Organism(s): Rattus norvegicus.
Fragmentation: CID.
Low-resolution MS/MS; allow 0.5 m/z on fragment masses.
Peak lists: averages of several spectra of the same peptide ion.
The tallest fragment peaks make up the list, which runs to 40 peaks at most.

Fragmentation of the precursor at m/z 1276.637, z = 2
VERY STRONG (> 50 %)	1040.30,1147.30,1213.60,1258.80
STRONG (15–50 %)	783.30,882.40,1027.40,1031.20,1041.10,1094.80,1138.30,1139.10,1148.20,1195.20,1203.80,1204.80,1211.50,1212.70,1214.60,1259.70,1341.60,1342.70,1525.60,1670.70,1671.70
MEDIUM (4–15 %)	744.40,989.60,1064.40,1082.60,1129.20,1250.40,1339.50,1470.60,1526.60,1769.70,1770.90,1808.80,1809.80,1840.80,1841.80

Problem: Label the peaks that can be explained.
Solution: y19++ (1040.30), y11+ (1213.60), y21++ (1147.30), b22++ or y21-H2O++ (1138.30), b23++ (1203.80), y15+ (1670.70), b9+ (882.40), y19-H2O++ (1031.20), b12+ (1211.50), y15+ 13C (1671.70), y12+ (1341.60), y11+ 13C (1214.60), b15+ (1525.60), b8+ (783.30), y9+ (1027.40), y12+ 13C (1342.70), b18+ (1808.80), b15+ 13C (1526.60), y17+ (1840.80), y18++ (989.60), y17+ 13C (1841.80), b13+ (1339.50), y6+ (744.40), b11+ (1082.60), b18+ 13C (1809.80), b11-H2O+ (1064.40), y13+ (1470.60)

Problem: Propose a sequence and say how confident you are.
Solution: {"GSDVDTHAVSLEKGEGLILEHSMK": "high"}